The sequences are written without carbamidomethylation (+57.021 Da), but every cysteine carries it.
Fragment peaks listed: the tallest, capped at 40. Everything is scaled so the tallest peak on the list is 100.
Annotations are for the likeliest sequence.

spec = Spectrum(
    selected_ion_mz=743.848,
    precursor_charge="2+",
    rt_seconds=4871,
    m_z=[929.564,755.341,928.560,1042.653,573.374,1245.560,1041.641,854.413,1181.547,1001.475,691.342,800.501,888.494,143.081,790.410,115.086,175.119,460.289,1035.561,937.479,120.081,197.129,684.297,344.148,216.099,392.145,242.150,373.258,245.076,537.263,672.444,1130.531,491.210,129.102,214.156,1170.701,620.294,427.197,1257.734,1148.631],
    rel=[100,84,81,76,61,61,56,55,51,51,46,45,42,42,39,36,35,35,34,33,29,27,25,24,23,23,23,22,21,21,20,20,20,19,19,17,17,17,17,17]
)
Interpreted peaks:
537.263  y4
684.297  y5 +M(+15.99)
755.341  y6 +A
854.413  y7 +V
1001.475  y8 +F
1130.531  y9 +E
1245.560  y10 +D
143.081  b2 +AA
242.150  b3 +V
129.102  y1-18
691.342  y6-64
790.410  y7-64
937.479  y8-64
1181.547  y10-64
115.086  a2
214.156  a3
344.148  int. VDE
392.145  int. DEF
120.081  immonium F
Candidate: AAVDEFVAM(+15.99)NEFK
Est. probability: 99%
PTMs: oxidation on M9
Molecular formula: C66H99N15O22S
Bond coverage: 8 of 12
Protein match: ATP synthase subunit alpha (TGRH88_034710, A0A7J6K5K9)
Species: Toxoplasma gondii
Order not fixed by the main ion series: N10-K13
Likely co-fragmented peptide: AASSQLQQVLSVVR [z=2] - y1 175.119, y3 373.258, y4 460.289, y5 573.374, y6 672.444, y7 800.501, y8 928.560, y9 1041.641

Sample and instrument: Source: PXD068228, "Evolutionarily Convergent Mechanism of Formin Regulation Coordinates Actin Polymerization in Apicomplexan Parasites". Derived from Toxoplasma gondii ME49. Sample conditions: strain: ME49; extract: in-gel tryptic digest. Digestion of the proteins employed trypsin. Recorded on Orbitrap Eclipse.